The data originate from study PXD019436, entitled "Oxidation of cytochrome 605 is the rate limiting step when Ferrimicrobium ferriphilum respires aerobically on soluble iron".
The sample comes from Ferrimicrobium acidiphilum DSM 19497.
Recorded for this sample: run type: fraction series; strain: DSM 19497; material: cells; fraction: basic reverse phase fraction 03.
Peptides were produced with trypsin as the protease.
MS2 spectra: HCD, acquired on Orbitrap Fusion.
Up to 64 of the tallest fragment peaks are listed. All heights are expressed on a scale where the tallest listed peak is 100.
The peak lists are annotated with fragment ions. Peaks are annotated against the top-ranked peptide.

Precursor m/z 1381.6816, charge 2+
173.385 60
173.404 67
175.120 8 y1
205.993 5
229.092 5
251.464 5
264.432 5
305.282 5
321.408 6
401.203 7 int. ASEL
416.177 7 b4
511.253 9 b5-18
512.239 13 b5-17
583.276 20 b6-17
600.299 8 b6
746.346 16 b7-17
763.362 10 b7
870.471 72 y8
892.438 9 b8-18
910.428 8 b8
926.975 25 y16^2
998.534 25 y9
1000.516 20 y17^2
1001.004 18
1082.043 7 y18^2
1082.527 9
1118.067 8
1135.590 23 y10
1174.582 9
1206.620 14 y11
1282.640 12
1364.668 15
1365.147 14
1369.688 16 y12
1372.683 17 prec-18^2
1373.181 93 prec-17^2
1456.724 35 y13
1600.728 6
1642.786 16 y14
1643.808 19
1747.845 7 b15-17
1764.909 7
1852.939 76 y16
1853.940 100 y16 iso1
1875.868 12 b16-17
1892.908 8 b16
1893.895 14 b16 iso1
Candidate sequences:
  QASELAYFPLWSYAHQPAVELADR, probability 99%
Monoisotopic mass: 2761.3500 Da; Precursor error: -0.5 ppm; Share of listed intensity explained: 72%; Bond coverage: 12 of 23; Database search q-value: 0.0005; Species: Ferrimicrobium acidiphilum; Stretches of unproven order: Q1-E4, L5-A6, P9-L10, P17-D23